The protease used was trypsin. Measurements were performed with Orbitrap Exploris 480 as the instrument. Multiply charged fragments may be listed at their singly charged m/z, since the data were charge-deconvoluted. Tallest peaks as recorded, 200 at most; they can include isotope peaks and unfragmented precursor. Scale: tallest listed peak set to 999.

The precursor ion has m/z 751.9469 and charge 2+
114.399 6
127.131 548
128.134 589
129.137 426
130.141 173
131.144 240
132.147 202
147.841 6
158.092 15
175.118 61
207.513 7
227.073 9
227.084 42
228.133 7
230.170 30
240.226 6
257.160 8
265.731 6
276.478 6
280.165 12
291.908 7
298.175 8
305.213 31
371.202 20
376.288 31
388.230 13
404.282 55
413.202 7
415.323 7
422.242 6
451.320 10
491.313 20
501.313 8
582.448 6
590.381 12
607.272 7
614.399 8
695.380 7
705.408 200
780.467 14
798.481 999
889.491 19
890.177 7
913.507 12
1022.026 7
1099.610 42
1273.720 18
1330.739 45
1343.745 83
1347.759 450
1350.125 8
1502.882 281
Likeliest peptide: [+304.2071]-VSVDPSLIGGVR (99%)
Modifications: a TMTpro tag on the N-terminus; Calculated mass: 1501.8789 Da; Precursor error: +0.2 ppm; Bond coverage: 8 of 11; Termini: one end was not made by the enzyme; Stretches of unproven order: P5-S6, G9-V11
Annotation: y8 at 798.48, tag reporter at 128.13, tag reporter at 127.13, tag reporter at 129.14, prec at 1502.88, tag reporter at 131.14, tag reporter at 132.15, b4 at 705.41, tag reporter at 130.14, y1 at 175.12, b1 at 404.28, y11 at 1099.61, whole tag at 305.21, a1 at 376.29, y4-NH3 at 371.20, b2 at 491.31, b6 at 889.49, y1-NH3 at 158.09, y8-H2O at 780.47, y4 at 388.23, y9 at 913.51, b3 at 590.38, int. PSL-H2O at 280.17, y2-NH3 at 257.16, y5 at 501.31, int. PSL at 298.18, y6 at 614.40, int. DPSL at 413.20, int. IGG at 228.13